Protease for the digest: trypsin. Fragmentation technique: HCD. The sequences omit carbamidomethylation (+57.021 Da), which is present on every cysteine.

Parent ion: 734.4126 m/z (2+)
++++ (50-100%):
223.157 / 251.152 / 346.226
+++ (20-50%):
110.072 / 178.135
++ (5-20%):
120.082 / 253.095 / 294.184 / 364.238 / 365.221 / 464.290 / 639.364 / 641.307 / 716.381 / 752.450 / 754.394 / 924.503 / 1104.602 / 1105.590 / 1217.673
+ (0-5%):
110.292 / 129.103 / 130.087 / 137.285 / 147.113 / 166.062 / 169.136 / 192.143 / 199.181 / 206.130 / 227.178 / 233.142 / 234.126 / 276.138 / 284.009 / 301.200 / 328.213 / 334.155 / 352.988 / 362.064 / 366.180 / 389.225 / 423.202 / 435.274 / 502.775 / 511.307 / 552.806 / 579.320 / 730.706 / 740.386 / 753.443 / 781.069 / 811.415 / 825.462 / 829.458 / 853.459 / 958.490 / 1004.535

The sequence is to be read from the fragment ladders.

A precursor at m/z 734.4126 with charge 2+ means a neutral mass of 1466.811 Da.

y series, read from the C-terminus, beginning at water plus a proton (19.018):
y1 147.113: +128.095 = K
y2 294.184: +147.071 = F
y3 365.221: +71.037 = A
y4 464.290: +99.069 = V
y5 579.320: +115.030 = D
y6 716.381: +137.061 = H
y7 829.458: +113.077 = L/I
y9 1104.602: +275.144 = perhaps F + K, or F + Q, or K + M(+15.99) (order unknown)
y10 1217.673: +113.071 = L/I
From: last y ion; to: whole peptide (MH+); difference: 250.14 = perhaps H + L/I (order unknown)

b ladder (N-terminus first), start = proton (1.007):
b2 251.152: +250.145 = perhaps H + L/I (order unknown)
b3 364.238: +113.086 = L/I
b4 511.307: +147.069 = F
b5 639.364: +128.057 = Q
b6 752.450: +113.086 = L/I
b8 1004.535: +252.085 = perhaps D + H (order unknown)

Partial sequence: [250.145]LFQLHDVAFK. Read L as L or I.

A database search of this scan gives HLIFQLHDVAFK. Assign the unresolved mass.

- HL: calculated 250.143, observed 250.145
The peptide's calculated mass is 1466.803 Da.

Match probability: 99%
Labelled peaks: 110.072 immonium H, 120.082 immonium F, 129.103 y(1)-H2O, 130.087 y(1)-NH3, 147.113 y(1), 199.181 int. LI-CO, 223.157 a(2), 227.178 int. LI, 233.142 b(2)-H2O, 251.152 b(2), 253.095 int. HD, 276.138 int. FQ, 294.184 y(2), 346.226 b(3)-H2O, 364.238 b(3), 365.221 y(3), 366.180 int. LHD, 423.202 int. HDVA, 464.290 y(4), 502.775 b(8)(2+), 511.307 b(4), 552.806 y(9)(2+), 579.320 y(5), 639.364 b(5), 716.381 y(6), 752.450 b(6), 829.458 y(7), 1004.535 b(8), 1104.602 y(9), 1217.673 y(10)